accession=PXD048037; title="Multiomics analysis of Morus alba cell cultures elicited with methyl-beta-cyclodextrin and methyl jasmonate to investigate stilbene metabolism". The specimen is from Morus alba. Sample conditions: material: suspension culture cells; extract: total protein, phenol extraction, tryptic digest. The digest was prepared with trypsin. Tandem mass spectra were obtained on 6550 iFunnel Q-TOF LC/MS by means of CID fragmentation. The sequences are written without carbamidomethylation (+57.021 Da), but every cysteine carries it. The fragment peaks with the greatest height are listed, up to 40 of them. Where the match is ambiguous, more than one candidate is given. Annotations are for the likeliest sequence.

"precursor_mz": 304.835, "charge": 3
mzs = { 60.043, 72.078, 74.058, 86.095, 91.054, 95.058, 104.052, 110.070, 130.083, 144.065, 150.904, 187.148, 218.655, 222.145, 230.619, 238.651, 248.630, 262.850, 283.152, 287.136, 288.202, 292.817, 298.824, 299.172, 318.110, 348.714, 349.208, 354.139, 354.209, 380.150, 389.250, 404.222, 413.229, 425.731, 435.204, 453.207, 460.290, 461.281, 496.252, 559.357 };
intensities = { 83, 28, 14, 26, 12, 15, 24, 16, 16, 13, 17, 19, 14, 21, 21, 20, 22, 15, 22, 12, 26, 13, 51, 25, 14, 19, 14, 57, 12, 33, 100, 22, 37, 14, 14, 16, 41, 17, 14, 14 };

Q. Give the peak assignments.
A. y2 = 288.20, y3 = 389.25, y4 = 460.29, y5 = 559.36, y6^2 = 348.71, y7^2 = 413.23, b3 = 354.14, b4 = 453.21, y7-H2O^2 = 404.22, b4-H2O = 435.20, a1 = 60.04, imm(V) = 72.08, imm(L/I) = 86.10, imm(H) = 110.07

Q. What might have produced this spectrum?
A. SEHVATLR (99%)

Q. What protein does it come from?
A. Protein SEC13-like protein (L484_026263, W9R6B1, Morus notabilis), residues 100 to 107.

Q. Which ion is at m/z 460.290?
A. The signal at m/z 460.290 is annotated y4: the last 4 residues (ATLR), charge 1+.